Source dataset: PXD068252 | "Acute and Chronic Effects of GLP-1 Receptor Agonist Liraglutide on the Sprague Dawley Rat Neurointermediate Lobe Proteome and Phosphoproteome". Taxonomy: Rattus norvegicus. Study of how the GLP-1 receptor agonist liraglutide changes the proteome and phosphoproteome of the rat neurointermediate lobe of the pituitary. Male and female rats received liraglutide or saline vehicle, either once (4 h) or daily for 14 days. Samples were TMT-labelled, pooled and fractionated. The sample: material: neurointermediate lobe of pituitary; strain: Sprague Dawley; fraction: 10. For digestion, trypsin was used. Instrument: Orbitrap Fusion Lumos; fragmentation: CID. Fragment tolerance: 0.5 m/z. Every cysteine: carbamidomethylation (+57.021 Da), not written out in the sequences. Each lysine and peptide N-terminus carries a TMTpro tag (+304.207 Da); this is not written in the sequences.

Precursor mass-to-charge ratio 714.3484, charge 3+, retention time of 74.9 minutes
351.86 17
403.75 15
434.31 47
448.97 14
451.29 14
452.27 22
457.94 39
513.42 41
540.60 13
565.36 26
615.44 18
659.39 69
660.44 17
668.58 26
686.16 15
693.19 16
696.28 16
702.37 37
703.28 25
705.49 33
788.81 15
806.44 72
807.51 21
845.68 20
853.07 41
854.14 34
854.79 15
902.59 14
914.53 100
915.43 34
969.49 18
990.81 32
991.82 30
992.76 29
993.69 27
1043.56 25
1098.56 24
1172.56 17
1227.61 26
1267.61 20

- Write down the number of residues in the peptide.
  Number of residues: 14.

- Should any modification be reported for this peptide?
  None.

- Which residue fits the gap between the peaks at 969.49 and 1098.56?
  Observed difference: 129.07. Matching residue: glutamate (E). Residue mass: 129.04.

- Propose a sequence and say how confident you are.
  {"EPQFYEEPDHLNYR": "secure"}

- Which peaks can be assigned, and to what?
  y7 (914.53), b4 (806.44), b3 (659.39), b1 (434.31), b2-H2O or y8-H2O^2 (513.42), y7^2 (457.94), y5 (702.37), y7 M+1 (915.43), y4 (565.36), y10^2 (668.58), b7 (1227.61), y8 (1043.56), b6 (1098.56), y3 (452.27), b4 M+1 (807.51), b11^2 (845.68), b5 (969.49), b3 M+1 (660.44), y9 (1172.56), y5^2 (351.86), b10^2 (788.81), y13^2 (854.79), b4^2 (403.75), y7-H2O^2 (448.97), b12^2 (902.59)

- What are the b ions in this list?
  b1, b3, b4, b5, b6, b7, b10, b11 and b12.

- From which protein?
  Regulating synaptic membrane exocytosis protein 2 (Rims2, Q9JIS1), residues 281 to 294.

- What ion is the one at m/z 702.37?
  That's y5 at m/z 702.37, in other words the last 5 residues (HLNYR), charge 1+.

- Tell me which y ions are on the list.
  y3, y4, y5, y7, y8, y9, y10 and y13.